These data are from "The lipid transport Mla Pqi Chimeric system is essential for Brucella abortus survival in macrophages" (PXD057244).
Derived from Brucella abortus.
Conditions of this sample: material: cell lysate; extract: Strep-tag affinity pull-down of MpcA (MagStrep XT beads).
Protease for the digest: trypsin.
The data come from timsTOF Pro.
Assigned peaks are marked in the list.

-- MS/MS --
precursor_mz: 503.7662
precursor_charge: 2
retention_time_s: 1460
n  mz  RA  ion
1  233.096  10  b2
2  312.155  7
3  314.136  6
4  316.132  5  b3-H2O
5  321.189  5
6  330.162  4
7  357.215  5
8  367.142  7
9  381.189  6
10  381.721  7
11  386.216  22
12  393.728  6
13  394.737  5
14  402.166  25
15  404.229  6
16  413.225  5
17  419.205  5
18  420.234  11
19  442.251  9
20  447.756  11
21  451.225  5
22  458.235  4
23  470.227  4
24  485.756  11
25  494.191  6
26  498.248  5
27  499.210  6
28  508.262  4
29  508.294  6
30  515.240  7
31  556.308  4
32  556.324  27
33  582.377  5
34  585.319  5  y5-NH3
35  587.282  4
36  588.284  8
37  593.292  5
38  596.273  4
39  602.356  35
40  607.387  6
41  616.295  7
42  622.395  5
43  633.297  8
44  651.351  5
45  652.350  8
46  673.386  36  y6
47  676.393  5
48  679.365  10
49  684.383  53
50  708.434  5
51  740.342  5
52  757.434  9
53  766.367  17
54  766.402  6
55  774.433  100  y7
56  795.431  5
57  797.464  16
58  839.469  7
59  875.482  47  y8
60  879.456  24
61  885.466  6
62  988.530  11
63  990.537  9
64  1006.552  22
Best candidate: MTTANDILK
How sure: 99%
Mods: none
Molecular formula: C42H75N11O15S
Theoretical neutral mass: 1005.5165 Da
Backbone bonds with an ion: 3 of 8
Organism: Brucella abortus
Neutral mass: 1005.518 Da